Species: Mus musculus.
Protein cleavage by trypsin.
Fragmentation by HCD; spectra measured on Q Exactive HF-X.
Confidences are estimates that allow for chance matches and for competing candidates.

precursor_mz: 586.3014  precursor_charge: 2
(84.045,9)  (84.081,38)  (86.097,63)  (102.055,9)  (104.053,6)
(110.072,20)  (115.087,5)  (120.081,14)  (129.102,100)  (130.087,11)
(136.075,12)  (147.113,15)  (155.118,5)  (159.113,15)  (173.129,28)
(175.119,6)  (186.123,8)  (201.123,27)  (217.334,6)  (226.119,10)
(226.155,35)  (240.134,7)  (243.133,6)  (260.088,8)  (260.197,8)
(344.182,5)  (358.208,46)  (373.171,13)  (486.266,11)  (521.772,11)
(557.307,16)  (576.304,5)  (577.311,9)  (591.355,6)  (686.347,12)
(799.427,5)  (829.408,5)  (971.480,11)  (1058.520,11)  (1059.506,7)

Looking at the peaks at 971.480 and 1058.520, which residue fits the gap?
The residue mass of serine (S) is 87.032, which matches the gap of 87.040.

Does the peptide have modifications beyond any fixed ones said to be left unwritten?
None.

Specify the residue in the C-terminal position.
Asparagine, i.e. N.

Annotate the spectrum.
m/z 358.208: y3
m/z 486.266: y5
m/z 557.307: y6
m/z 799.427: y8
m/z 971.480: y10
m/z 1058.520: y11
m/z 201.123: b2
m/z 373.171: b4
m/z 240.134: b3-H2O
m/z 173.129: a2
m/z 226.119: GAP internal
m/z 260.088: SGD internal
m/z 84.045: immonium E-H2O
m/z 84.081: immonium K-NH3
m/z 86.097: immonium L/I
m/z 102.055: immonium E

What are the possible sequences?
LSGDLEAGAPKN 99%

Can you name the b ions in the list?
b2 and b4.